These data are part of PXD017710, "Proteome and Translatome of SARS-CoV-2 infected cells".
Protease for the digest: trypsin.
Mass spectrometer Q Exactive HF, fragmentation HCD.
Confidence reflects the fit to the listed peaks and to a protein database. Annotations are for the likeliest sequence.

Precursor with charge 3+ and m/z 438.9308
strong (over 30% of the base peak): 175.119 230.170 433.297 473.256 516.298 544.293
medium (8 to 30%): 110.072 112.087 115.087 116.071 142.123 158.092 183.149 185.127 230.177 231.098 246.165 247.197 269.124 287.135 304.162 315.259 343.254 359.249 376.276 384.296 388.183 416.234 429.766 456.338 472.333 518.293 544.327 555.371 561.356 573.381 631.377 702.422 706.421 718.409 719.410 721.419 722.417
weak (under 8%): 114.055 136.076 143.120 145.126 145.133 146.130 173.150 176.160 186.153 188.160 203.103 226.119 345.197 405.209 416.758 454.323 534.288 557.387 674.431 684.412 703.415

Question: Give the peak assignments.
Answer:
376.276: y1
433.297: y2
561.356: y3
416.234: b2
473.256: b3
544.293: b4
359.249: y1-17
544.327: y3-17
516.298: a4
226.119: GAP internal
230.170: cleaved tag

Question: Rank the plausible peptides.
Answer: (+229.16)-GEGAPIQGK(+229.16)
Estimated probability: 99%
Other contenders: n/a

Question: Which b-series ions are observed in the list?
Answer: b2, b3 and b4.

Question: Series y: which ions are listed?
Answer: y1, y2 and y3.

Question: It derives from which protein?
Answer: Ribosome-binding protein 1 (RRBP1, Q9P2E9), residues 540 to 548.

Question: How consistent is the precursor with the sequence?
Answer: Theoretical m/z 438.9309; mass error -0.2 ppm.